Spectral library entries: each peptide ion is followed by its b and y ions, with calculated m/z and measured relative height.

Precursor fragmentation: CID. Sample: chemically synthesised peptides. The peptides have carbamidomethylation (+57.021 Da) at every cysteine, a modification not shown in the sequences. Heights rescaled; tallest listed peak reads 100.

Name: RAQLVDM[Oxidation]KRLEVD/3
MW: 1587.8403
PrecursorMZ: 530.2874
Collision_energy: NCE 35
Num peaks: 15
233.113 6 y2
284.682 3 b5 2+
356.204 10 b3
453.739 100 y7 2+
469.288 32 b4
479.761 13 b8 2+
511.253 16 y8 2+
568.357 13 b5
614.353 6 b10 2+
631.341 6 y5
678.874 48 b11 2+
683.383 87 b6
728.409 32 b12 2+
759.436 3 y6
830.419 3 b7

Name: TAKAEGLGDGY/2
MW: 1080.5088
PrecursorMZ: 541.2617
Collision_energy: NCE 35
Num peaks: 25
173.092 11 b2
182.081 20 y1
239.103 36 y2
301.187 8 b3
336.190 6 b7 2+
354.130 12 y3
364.701 2 b8 2+
372.224 12 b4
411.151 40 y4
422.214 7 b9 2+
450.725 14 b10 2+
455.219 4 y9 2+
490.738 3 y10 2+
501.267 74 b5
524.235 14 y5
558.288 9 b6
581.257 62 y6
671.372 100 b7
710.299 13 y7
728.394 22 b8
781.336 21 y8
843.421 54 b9
900.442 32 b10
909.431 54 y9
980.468 2 y10

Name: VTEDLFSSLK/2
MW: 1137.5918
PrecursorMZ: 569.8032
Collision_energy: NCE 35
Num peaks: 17
201.123 16 b2
260.197 2 y2
330.166 2 b3
347.229 8 y3
434.261 21 y4
445.193 6 b4
469.745 3 y8 2+
520.269 14 y9 2+
558.277 9 b5
581.329 28 y5
694.413 10 y6
705.345 8 b6
792.377 3 b7
809.440 27 y7
938.483 100 y8
992.494 2 b9
1039.531 16 y9

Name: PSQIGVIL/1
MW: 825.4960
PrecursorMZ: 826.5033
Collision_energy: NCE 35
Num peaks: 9
313.151 13 b3
401.276 1 y4
426.235 18 b4
483.256 8 b5
514.360 7 y5
582.325 100 b6
642.419 4 y6
695.409 98 b7
729.451 1 y7

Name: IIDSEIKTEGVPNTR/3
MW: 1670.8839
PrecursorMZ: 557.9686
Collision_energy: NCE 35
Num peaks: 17
227.175 6 b2
244.135 6 y4 2+
342.202 2 b3
487.262 28 y4
501.272 2 y9 2+
515.277 8 b9 2+
543.787 2 b10 2+
593.322 7 b11 2+
622.336 1 y11 2+
643.352 5 y6
665.852 5 y12 2+
671.361 4 b6
723.365 100 y13 2+
779.907 6 y14 2+
873.442 1 y8
1086.568 2 b10
1185.636 2 b11

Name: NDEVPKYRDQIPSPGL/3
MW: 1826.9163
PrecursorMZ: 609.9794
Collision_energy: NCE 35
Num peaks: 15
230.077 2 b2
286.176 24 y3
359.120 2 b3
458.188 6 b4
470.261 10 y5
559.267 1 b9 2+
623.297 1 b10 2+
679.839 32 b11 2+
685.875 7 y12 2+
728.365 3 b12 2+
735.409 4 y13 2+
771.881 100 b13 2+
799.930 12 y14 2+
848.918 29 b15 2+
857.444 2 y15 2+

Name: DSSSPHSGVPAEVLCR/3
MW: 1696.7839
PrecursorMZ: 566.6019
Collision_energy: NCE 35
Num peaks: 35
175.119 2 y1
203.066 1 b2
274.155 1 y4 2+
306.125 1 b6 2+
335.150 10 y2
338.676 3 y5 2+
377.130 2 b4
378.151 1 b8 2+
422.721 100 y7 2+
427.686 7 b9 2+
448.234 24 y3
472.255 3 y8 2+
474.183 1 b5
476.212 8 b10 2+
500.766 3 y9 2+
511.731 9 b11 2+
544.282 6 y10 2+
547.302 28 y4
576.252 10 b12 2+
611.242 2 b6
612.811 1 y11 2+
625.786 21 b13 2+
661.338 7 y12 2+
676.345 15 y5
682.328 10 b14 2+
704.854 7 y13 2+
747.382 6 y6
748.370 21 y14 2+
755.295 3 b8
762.343 4 b15 2+
791.886 2 y15 2+
844.435 8 y7
854.364 41 b9
1022.454 2 b11
1151.496 2 b12

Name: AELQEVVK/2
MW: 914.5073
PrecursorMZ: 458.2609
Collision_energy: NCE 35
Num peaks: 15
147.113 5 y1
201.087 38 b2
246.181 6 y2
314.171 10 b3
345.250 4 y3
358.221 16 y6 2+
422.742 5 y7 2+
442.230 3 b4
474.292 11 y4
571.272 2 b5
602.351 30 y5
670.341 7 b6
715.435 100 y6
769.409 13 b7
844.477 2 y7

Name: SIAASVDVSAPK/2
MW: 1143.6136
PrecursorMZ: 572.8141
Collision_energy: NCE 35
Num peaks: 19
201.123 17 b2
244.166 13 y2
272.160 16 b3
315.203 30 y3
343.198 13 b4
402.235 14 y4
430.230 7 b5
472.756 20 y10 2+
501.303 6 y5
529.298 7 b6
616.330 29 y6
644.325 4 b7
715.398 28 y7
743.393 5 b8
802.430 53 y8
830.425 19 b9
873.468 29 y9
901.463 10 b10
944.505 100 y10

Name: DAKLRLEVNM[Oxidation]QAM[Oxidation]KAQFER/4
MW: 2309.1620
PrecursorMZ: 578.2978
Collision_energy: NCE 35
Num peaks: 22
451.230 2 y3
463.232 2 y7 2+
498.750 2 y8 2+
511.590 1 b13 3+
520.298 2 b9 2+
554.289 4 b14 3+
562.779 100 y9 2+
593.816 1 b10 2+
628.314 3 y15 3+
636.297 2 y10 2+
650.326 4 y5
657.845 2 b11 2+
666.008 16 y16 3+
693.364 4 b12 2+
697.436 1 b6
708.707 9 y17 3+
712.691 2 b18 3+
732.386 2 y18 3+
742.853 2 y12 2+
766.882 1 b13 2+
778.421 2 y6
925.547 1 b8

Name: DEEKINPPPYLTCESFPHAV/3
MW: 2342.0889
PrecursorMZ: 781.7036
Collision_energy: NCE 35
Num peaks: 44
245.077 2 b2
326.182 13 y3
374.119 3 b3
413.701 2 b7 2+
423.235 22 y4
462.227 2 b8 2+
473.708 5 y8 2+
502.214 4 b4
510.753 4 b9 2+
524.232 7 y9 2+
570.303 50 y5
580.774 8 y10 2+
592.285 8 b10 2+
615.298 9 b5
648.827 12 b11 2+
657.336 17 y6
662.306 2 y11 2+
699.351 17 b12 2+
710.832 7 y12 2+
729.341 52 b6
759.358 29 y13 2+
786.378 4 y7
807.885 99 y14 2+
826.394 11 b7
843.888 15 b14 2+
864.906 9 y15 2+
887.404 100 b15 2+
921.448 6 y16 2+
923.447 5 b8
946.409 18 y8
960.938 59 b16 2+
985.496 7 y17 2+
1009.464 2 b17 2+
1020.500 2 b9
1047.456 22 y9
1050.017 8 y18 2+
1077.994 2 b18 2+
1113.512 4 b19 2+
1114.538 2 y19 2+
1160.541 7 y10
1183.563 5 b10
1296.647 5 b11
1397.695 2 b12
1420.657 3 y12